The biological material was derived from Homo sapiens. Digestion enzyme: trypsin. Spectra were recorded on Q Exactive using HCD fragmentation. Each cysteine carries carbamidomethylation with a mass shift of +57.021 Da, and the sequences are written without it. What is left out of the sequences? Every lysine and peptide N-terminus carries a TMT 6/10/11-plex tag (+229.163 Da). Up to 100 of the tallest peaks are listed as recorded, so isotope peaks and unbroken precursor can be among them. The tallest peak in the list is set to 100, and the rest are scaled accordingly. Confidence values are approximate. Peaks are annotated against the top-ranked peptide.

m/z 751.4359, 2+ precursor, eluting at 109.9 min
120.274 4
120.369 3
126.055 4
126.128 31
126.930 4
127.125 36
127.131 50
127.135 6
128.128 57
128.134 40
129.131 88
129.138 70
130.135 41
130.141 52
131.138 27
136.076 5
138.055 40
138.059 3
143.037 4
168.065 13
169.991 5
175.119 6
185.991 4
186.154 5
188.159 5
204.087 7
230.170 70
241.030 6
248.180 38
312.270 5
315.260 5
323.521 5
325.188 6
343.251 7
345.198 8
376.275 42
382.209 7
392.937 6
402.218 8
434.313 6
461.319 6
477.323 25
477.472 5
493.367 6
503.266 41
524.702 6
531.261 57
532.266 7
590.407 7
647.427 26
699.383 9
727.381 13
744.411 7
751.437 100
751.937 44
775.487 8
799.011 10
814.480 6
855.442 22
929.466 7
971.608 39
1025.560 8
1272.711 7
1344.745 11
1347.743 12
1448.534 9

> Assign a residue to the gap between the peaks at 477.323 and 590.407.
The match is leucine or isoleucine (L/I): gap 113.084, residue mass 113.084.

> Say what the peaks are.
376.275 y1+, 477.323 y2+, 590.407 y3+, 647.427 y4+, 775.487 y5+, 971.608 y7+, 345.198 b1+, 402.218 b2+, 531.261 b3+, 727.381 b5+, 855.442 b6+, 503.266 a3+, 699.383 a5+, 751.437 prec++, 325.188 internal-PVQ, 382.209 internal-PVQG, 230.170 cleaved tag, 126.128 reporter, 127.125 reporter, 127.131 reporter, 127.135 reporter, 128.128 reporter, 128.134 reporter, 129.131 reporter, 129.138 reporter, 130.135 reporter, 130.141 reporter, 131.138 reporter, 532.266 b3+ 13C, 751.937 prec++ 13C

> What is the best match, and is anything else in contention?
DGEPVQGLTK (near certain)

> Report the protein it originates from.
Alpha-mannosidase 2C1 (MAN2C1, Q9NTJ4), residues 112 to 121.

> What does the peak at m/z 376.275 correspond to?
The peak at m/z 376.275 comes from y1+, that is, the last residue (K), charge 1+.

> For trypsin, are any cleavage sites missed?
It has none.

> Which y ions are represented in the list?
y1, y2, y3, y4, y5 and y7.